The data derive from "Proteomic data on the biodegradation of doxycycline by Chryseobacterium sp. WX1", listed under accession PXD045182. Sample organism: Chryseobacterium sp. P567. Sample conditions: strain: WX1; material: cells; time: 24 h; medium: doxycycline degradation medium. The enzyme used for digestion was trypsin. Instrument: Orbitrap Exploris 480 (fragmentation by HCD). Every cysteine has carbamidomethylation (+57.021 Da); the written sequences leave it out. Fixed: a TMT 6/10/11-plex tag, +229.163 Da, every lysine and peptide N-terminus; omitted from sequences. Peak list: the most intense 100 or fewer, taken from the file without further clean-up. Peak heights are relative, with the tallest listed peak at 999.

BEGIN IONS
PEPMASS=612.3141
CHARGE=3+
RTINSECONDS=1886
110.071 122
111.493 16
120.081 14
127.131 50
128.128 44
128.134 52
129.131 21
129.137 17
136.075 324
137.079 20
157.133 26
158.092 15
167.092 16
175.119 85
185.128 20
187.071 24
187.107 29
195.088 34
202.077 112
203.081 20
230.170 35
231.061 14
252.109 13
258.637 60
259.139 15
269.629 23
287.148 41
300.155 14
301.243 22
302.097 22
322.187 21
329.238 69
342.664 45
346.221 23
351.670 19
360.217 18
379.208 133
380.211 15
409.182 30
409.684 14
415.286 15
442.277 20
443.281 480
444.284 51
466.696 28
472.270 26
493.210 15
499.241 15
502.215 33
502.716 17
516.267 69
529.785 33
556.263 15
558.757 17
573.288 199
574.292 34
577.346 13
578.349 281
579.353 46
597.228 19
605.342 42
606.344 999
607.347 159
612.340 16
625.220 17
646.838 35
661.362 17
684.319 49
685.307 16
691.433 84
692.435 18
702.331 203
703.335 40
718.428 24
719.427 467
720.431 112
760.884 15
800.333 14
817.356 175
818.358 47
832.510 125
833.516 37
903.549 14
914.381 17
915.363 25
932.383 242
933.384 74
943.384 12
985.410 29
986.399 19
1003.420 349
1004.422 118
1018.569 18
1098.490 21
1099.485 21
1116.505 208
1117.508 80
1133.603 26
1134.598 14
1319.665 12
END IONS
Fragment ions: y1 at 175.12, y2 at 322.19, y3 at 379.21, y4 at 516.27, y4²⁺ at 258.64, y5 at 573.29, y5²⁺ at 287.15, y6 at 702.33, y6²⁺ at 351.67, y7 at 817.36, y7²⁺ at 409.18, y8 at 932.38, y8²⁺ at 466.70, y9 at 1003.42, y9²⁺ at 502.22, y10 at 1116.51, y10²⁺ at 558.76, b1 at 329.24, b2 at 443.28, b3 at 606.34, b4 at 719.43, b5 at 832.51, b6 at 903.55, b7 at 1018.57, b8 at 1133.60, b10 at 1319.67, y1-NH3 at 158.09, y4-NH3 at 499.24, y5-NH3 at 556.26, y6-H2O at 684.32, y6-NH3 at 685.31, y6-H2O²⁺ at 342.66, y7-NH3 at 800.33, y8-H2O at 914.38, y8-NH3 at 915.36, y9-H2O at 985.41, y9-NH3 at 986.40, y9-H2O²⁺ at 493.21, y10-H2O at 1098.49, y10-NH3 at 1099.49, a1 at 301.24, a2 at 415.29, a3 at 578.35, a4 at 691.43, int(LA-CO) at 157.13, int(GH-CO) at 167.09, int(LA) at 185.13, int(AD) at 187.07, int(GH) at 195.09, int(DD) at 231.06, int(GHG) at 252.11, int(LAD) at 300.16, int(ADD) at 302.10, imm. H at 110.07, imm. F at 120.08, imm. Y at 136.08, whole tag at 230.17, reporter ion at 127.13, reporter ion at 128.13, reporter ion at 128.13, reporter ion at 129.13, reporter ion at 129.14, imm. Y M+1 at 137.08, y4²⁺ M+1 at 259.14, y3 M+1 at 380.21, y7²⁺ M+1 at 409.68, b2 M+1 at 444.28, y9²⁺ M+1 at 502.72, y5 M+1 at 574.29, a3 M+1 at 579.35, b3 M+1 at 607.35, a4 M+1 at 692.44, y6 M+1 at 703.34, b4 M+1 at 720.43, y7 M+1 at 818.36, b5 M+1 at 833.52, y8 M+1 at 933.38, y9 M+1 at 1004.42, y10 M+1 at 1117.51, b8 M+1 at 1134.60
Proposed peptides:
* VNYILADDEGHGFR (very high, 99%)
Precursor error: -0.4 ppm
Backbone bonds with an ion: 13 of 13
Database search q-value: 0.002
Order not fixed by the main ion series: none